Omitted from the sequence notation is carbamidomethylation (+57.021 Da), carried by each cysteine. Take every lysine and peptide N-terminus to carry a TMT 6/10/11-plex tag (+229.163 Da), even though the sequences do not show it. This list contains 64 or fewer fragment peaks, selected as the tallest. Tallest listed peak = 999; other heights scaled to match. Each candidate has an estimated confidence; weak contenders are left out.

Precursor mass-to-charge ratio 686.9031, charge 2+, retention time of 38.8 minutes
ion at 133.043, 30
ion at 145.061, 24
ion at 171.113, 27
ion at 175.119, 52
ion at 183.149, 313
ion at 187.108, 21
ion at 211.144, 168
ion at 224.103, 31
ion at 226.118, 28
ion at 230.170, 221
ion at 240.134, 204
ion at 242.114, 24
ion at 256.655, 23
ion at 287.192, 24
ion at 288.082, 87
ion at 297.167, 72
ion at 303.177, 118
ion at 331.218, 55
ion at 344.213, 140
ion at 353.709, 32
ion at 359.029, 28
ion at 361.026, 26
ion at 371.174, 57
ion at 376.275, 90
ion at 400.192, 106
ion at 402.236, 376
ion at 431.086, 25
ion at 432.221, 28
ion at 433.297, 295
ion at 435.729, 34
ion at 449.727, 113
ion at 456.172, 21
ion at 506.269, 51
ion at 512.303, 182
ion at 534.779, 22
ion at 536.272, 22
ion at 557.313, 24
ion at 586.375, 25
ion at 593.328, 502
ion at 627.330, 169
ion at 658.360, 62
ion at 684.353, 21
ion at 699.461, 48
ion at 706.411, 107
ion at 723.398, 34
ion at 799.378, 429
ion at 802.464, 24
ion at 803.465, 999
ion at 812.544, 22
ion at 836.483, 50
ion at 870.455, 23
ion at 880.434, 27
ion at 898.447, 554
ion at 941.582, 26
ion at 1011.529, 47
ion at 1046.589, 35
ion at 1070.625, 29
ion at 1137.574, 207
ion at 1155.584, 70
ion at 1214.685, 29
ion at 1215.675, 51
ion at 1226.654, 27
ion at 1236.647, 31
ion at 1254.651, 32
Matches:
1. GLSVLIEEQR (fairly high, 90%)
Mods: only the fixed ones; Precursor mass error: -0.6 ppm; Intensity explained: 9%; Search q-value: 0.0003
Ions assigned:
- tag ion, 230.170
- y2, 303.177
- y1, 175.119
- b5, 699.461
- b8, 1070.625
- y3, 432.221
- b7, 941.582
- b4, 586.375
- b1, 287.192
- b6, 812.544

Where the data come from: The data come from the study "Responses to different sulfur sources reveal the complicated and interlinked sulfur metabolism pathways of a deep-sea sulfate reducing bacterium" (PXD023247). Source species: Oceanidesulfovibrio marinus. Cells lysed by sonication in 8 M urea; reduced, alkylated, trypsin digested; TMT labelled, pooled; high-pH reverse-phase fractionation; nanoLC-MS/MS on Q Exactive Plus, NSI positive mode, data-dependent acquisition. Conditions of this sample: run type: fraction series; strain: CS1; material: cells. Digestion: trypsin. Instrument and fragmentation method: Q Exactive Plus, HCD.